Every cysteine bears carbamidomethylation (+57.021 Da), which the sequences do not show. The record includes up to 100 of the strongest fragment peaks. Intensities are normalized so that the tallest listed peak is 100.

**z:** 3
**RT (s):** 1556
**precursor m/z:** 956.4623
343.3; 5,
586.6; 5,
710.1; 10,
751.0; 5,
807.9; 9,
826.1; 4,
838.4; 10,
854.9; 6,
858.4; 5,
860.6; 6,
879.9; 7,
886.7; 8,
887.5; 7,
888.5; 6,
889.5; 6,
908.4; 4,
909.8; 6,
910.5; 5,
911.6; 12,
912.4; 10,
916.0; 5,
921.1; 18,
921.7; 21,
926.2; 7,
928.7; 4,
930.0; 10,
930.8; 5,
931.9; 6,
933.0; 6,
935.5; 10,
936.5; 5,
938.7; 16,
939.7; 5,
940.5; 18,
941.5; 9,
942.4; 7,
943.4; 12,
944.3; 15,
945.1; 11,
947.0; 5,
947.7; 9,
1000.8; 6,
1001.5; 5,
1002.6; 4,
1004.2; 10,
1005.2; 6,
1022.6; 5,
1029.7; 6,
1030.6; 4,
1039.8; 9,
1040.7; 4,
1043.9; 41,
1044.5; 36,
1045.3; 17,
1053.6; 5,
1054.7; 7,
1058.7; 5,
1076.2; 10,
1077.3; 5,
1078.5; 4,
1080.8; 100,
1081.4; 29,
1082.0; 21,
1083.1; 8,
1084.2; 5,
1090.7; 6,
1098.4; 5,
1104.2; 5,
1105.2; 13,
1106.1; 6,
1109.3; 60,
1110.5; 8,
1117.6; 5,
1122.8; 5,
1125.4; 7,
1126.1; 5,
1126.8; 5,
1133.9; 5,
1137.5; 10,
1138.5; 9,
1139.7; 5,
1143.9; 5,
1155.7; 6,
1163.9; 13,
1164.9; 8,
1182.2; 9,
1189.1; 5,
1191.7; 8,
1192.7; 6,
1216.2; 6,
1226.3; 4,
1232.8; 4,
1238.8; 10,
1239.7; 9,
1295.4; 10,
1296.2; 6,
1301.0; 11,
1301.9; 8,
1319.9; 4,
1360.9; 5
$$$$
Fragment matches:
  710.1 b12^2+
  838.4 b14^2+
  860.6 y7
  1004.2 b17^2+
  1090.7 y9
  1163.9 y20^2+
  1182.2 b20^2+
  1191.7 y10
  1192.7 y10 isotope
  1238.8 b21^2+
  1295.4 b22^2+
  1301.0 y22^2+
Best hit: HEHHPLHGQVMDEQTMVQDILLMK at M+1, low; or HEHHPLHGQ(deam)VMDEQTMVQDILLMK, very low; or HEHHPLHGQVMDEQ(deam)TMVQDILLMK, very low

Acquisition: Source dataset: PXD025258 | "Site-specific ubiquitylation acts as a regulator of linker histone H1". The study makes linker histone H1.2 carrying ubiquitin at defined lysines (K17, K64, K206) by click chemistry. It maps the ubiquitin-dependent interactome in HEK 293T lysate by affinity purification-MS and checks the products by intact-mass and peptide MS. The one deposited run is an intact-mass measurement on a micrOTOF II. Recorded for this sample: method: intact protein mass, micrOTOF II ESI-TOF. Digestion protease: trypsin. The fragments were produced by CID. Fragments were measured at unit resolution, so match them within 0.5 m/z.